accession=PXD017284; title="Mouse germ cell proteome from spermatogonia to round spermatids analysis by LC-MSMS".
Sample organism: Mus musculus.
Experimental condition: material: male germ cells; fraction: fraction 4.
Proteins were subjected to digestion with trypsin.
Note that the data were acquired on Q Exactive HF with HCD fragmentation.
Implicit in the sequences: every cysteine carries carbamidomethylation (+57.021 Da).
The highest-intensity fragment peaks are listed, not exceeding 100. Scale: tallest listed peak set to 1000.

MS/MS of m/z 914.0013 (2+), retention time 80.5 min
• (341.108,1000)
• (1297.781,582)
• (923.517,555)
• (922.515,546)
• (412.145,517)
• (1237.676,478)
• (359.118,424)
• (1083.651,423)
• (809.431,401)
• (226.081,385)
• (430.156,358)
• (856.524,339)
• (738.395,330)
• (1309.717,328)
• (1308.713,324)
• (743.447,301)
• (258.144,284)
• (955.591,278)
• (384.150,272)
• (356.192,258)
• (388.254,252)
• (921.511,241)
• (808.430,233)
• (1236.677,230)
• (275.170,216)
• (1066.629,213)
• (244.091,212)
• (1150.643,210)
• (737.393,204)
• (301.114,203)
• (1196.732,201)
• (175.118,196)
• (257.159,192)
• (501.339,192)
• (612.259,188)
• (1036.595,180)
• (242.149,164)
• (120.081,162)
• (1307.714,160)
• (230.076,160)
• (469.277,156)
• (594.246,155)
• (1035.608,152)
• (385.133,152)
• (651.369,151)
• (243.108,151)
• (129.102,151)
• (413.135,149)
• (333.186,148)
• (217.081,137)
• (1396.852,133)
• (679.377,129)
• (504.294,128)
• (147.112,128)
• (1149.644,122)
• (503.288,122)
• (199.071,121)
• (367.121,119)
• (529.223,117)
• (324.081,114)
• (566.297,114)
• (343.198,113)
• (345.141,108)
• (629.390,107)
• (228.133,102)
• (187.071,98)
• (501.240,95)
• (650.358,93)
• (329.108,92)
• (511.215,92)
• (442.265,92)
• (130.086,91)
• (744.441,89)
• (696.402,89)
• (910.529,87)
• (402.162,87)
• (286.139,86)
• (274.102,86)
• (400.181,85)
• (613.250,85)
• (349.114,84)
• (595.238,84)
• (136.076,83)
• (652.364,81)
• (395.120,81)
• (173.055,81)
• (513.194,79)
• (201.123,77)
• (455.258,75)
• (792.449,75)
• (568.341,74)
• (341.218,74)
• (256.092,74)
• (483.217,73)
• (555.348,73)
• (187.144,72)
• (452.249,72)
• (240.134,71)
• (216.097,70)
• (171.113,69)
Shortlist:
- ENDAVTIQVLNQLIQK picked at isotope +1 [90%]
Chemical formula: C79H136N22O27
Share of listed intensity explained: 47%
Measured neutral mass: 1825.988 Da (M+1 peak)
Residues the ladder does not order: E1-N2
Annotated peaks: y1 at 147.112, y2 at 275.170, y3 at 388.254, y4 at 501.339, y5 at 629.390, y6 at 743.447, y7 at 856.524, y8 at 955.591, y9 at 1083.651, y10 at 1196.732, y11 at 1297.781, y12 at 1396.852, b2 at 244.091, b3 at 359.118, b4 at 430.156, b5 at 529.223, y1-H2O at 129.102, y1-NH3 at 130.086, y2-H2O at 257.159, y2-NH3 at 258.144, y9-NH3 at 1066.629, b2-H2O at 226.081, b3-H2O at 341.108, b4-H2O at 412.145, b5-H2O at 511.215, b6-H2O at 612.259, b6-NH3 at 613.250, a2 at 216.097, a4 at 402.162, int. DAV at 286.139, int. NDA at 301.114, int. IQV at 341.218, int. TIQ at 343.198, int. LNQ at 356.192, int. NDAV at 400.181, int. VTIQ at 442.265, int. QVLN at 455.258, int. LNQL at 469.277